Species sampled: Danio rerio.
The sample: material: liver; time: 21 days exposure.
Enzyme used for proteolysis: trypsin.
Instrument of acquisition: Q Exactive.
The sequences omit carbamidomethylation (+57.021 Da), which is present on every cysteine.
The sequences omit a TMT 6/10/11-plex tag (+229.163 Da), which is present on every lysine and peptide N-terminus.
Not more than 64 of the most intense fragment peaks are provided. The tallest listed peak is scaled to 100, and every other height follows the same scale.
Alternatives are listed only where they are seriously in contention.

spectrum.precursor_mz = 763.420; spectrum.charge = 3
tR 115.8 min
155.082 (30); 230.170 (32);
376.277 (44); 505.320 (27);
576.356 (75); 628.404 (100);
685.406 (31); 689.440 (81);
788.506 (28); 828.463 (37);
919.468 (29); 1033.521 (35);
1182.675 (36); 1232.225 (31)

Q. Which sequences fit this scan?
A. WLVMCNPGLAEVIAEK - 99%

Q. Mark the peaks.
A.
155.08,internal PG
230.17,tag ion
376.28,y1
505.32,y2
576.36,y3
628.40,b3
685.41,y11²⁺
689.44,y4
788.51,y5
919.47,b5
1033.52,b6

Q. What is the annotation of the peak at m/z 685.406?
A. The identity of the m/z 685.406 peak is y11²⁺: the last 11 residues (NPGLAEVIAEK), charge 2+.

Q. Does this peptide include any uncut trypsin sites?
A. It has none.